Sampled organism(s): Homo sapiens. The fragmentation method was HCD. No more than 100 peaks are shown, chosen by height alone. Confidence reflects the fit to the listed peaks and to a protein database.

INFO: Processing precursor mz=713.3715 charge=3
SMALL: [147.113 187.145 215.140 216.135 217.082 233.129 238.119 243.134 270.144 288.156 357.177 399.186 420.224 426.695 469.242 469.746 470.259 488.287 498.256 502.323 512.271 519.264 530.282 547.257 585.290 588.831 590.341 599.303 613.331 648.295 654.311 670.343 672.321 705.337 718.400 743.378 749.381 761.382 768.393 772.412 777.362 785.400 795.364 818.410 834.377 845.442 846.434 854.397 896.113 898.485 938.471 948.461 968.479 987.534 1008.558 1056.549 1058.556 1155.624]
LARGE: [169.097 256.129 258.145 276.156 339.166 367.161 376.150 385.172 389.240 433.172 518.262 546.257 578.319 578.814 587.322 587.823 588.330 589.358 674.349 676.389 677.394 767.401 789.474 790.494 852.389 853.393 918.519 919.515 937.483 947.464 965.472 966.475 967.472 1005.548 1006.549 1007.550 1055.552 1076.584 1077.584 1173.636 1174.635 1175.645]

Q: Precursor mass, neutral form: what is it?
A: The expression (m/z − 1.00728) × 3 evaluates to 2137.093 Da.

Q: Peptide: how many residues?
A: Length: 20 residues.

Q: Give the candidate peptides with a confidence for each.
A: FGSKPYDGIPASEISSILEK (confidence 99%)

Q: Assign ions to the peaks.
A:
* 147.113 = y1
* 169.097 = internal-PA
* 215.140 = internal-EI-CO
* 216.135 = internal-SK
* 217.082 = internal-SE
* 238.119 = internal-PAS-H2O
* 243.134 = internal-EI
* 256.129 = internal-PAS
* 258.145 = y2-H2O
* 270.144 = internal-ISS-H2O
* 276.156 = y2
* 288.156 = internal-ISS
* 376.150 = internal-PYD
* 385.172 = internal-PASE
* 389.240 = y3
* 420.224 = b4
* 426.695 = b8++
* 433.172 = internal-PYDG
* 498.256 = internal-PASEI
* 502.323 = y4
* 530.282 = y10-NH3++
* 546.257 = internal-PYDGI
* 547.257 = internal-PYDGI iso1
* 578.319 = y11-H2O++
* 585.290 = internal-PASEIS
* 587.322 = y11++
* 587.823 = y11++ iso1
* 589.358 = y5
* 676.389 = y6
* 677.394 = y6 iso1
* 777.362 = b7-H2O
* 789.474 = y7
* 795.364 = b7
* 834.377 = b8-H2O
* 852.389 = b8
* 853.393 = b8 iso1
* 854.397 = b8 iso2
* 918.519 = y8
* 919.515 = y8 iso1
* 937.483 = a9
* 947.464 = b9-H2O
* 948.461 = b9-H2O iso1
* 965.472 = b9
* 966.475 = b9 iso1
* 967.472 = b9 iso2
* 968.479 = b9 iso3
* 987.534 = y9-H2O
* 1005.548 = y9
* 1006.549 = y9 iso1
* 1007.550 = y9 iso2
* 1008.558 = y9 iso3
* 1076.584 = y10
* 1077.584 = y10 iso1
* 1155.624 = y11-H2O
* 1173.636 = y11
* 1174.635 = y11 iso1
* 1175.645 = y11 iso2

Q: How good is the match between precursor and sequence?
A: The m/z should be 713.3720 in theory, so the error is -0.8 ppm.

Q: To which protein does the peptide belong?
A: Epidermal growth factor receptor (EGFR, P00533), residues 910 to 929.

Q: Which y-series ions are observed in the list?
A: y1, y2, y3, y4, y5, y6, y7, y8, y9, y10 and y11.